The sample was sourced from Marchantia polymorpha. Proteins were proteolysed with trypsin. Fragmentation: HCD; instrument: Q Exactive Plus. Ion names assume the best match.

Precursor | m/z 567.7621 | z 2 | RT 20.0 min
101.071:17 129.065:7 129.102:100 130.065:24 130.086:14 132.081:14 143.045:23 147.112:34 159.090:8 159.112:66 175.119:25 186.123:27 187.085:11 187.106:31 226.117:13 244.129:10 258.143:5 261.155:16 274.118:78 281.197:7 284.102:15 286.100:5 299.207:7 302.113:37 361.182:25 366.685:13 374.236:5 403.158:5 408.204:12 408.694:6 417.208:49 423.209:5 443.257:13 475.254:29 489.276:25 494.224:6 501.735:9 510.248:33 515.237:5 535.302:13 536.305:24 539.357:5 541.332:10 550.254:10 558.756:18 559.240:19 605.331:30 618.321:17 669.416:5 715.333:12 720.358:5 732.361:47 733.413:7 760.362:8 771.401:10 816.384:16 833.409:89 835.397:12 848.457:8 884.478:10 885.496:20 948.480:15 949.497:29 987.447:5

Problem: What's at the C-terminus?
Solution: It is arginine (R).

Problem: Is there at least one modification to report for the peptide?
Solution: No reportable modification.

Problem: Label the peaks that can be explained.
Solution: 175.119 is y1, 361.182 is y3, 489.276 is y4, 618.321 is y5, 732.361 is y6, 366.685 is y6^2, 833.409 is y7, 417.208 is y7^2, 510.248 is y8^2, 302.113 is b2, 403.158 is b3, 715.333 is y6-17, 816.384 is y7-17, 408.204 is y7-18^2, 408.694 is y7-17^2, 501.735 is y8-17^2, 284.102 is b2-18, 274.118 is a2, 558.756 is precursor-18^2, 186.123 is KG internal, 258.143 is EK internal, 159.090 is W immonium

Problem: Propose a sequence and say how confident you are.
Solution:
1. DWTNEKGER	0.99

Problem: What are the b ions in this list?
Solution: b2 and b3.

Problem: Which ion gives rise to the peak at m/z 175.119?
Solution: It is y1 at m/z 175.119: the last residue (R), charge 1+.

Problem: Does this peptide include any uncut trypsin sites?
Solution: Missed sites: 1, after K6.

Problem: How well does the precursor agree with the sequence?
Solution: The calculated m/z comes out at 567.7624, for an error of -0.4 ppm.